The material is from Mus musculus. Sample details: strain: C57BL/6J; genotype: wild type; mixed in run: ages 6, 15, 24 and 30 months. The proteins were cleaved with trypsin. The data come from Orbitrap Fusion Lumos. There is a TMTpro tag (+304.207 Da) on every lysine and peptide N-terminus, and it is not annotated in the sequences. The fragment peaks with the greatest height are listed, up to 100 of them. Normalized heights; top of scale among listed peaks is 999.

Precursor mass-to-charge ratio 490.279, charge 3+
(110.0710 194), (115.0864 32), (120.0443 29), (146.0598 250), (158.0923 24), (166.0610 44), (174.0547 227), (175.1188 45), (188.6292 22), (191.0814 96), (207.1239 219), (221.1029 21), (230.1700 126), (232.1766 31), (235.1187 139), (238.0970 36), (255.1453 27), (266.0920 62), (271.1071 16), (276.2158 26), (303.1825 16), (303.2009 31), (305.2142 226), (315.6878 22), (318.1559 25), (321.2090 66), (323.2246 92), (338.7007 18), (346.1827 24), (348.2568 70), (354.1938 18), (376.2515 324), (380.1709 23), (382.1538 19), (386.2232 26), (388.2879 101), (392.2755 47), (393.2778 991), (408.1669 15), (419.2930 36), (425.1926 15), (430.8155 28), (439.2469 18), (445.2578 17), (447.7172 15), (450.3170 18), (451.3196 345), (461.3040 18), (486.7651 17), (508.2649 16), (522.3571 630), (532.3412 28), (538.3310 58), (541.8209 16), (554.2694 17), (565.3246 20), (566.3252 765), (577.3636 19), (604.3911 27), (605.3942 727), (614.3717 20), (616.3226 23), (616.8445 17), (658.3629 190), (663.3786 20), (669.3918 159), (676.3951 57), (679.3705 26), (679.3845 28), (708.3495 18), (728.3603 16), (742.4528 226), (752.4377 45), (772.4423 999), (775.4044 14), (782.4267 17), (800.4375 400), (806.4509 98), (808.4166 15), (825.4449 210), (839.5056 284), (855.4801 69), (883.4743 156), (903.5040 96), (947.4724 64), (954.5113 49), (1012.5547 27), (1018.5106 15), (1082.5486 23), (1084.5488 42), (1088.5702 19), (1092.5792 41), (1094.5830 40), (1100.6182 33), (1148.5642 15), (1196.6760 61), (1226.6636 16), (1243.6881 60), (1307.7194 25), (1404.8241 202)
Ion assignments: 451.32: y(1), 522.36: y(2), 669.39: y(3), 806.45: y(4), 903.50: y(5), 376.25: b(1), 566.33: b(2), 663.38: b(3), 800.44: b(4), 947.47: b(5), 1018.51: b(6), 605.39: y(3)-CH4SO, 742.45: y(4)-CH4SO, 839.51: y(5)-CH4SO, 782.43: b(4)-H2O, 883.47: b(5)-CH4SO, 954.51: b(6)-CH4SO, 348.26: a(1), 538.33: a(2), 772.44: a(4), 382.15: internal PHM[Oxidation], 425.19: internal W[Trp->Kynurenin]PH, 110.07: imm H, 305.21: cleaved tag
Peptide call: AW[Trp->Kynurenin]PHM[Oxidation]AK
Est. probability: 90%
Explained intensity: 56% | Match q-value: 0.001 | From protein: Triokinase/FMN cyclase (Tkfc, Q8VC30) | Protein's organism: Mus musculus | Stretches of unproven order: none